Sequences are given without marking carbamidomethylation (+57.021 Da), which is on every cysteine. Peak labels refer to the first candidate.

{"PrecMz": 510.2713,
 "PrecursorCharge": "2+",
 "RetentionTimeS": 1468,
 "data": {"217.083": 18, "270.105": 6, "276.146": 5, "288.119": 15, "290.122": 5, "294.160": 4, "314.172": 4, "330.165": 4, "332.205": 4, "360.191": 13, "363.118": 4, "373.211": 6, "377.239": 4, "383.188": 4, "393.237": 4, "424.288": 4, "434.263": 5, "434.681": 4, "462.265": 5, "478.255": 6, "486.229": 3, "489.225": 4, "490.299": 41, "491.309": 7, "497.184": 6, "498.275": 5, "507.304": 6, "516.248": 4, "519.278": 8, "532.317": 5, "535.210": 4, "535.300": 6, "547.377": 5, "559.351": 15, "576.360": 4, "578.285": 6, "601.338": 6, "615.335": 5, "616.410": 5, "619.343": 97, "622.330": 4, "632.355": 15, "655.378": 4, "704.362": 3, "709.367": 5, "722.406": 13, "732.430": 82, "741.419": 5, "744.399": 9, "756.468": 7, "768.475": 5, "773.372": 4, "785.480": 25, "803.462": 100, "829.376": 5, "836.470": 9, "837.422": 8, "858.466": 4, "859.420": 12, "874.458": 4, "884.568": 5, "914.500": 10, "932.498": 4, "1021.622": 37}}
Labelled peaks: 803.462 [y_7], 619.343 [y_5], 732.430 [y_6], 490.299 [y_4], 217.083 [b_2], 288.119 [b_3], 360.191 [y_3-17], 914.500 [y_8-18], 270.105 [b_3-18], 601.338 [y_5-18], 314.172 [int. EAL], 383.188 [b_4-18], 932.498 [y_8]
Shortlist:
#1 SEALELTTR (prob. 99%)
Theoretical neutral mass: 1018.5295 Da | Intensity explained: 54% | Cleavages seen: 5 of 8

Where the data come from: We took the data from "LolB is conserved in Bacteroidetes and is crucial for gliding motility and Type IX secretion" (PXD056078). The material is from Flavobacterium johnsoniae. Digestion protease: trypsin. Measured on timsTOF Pro.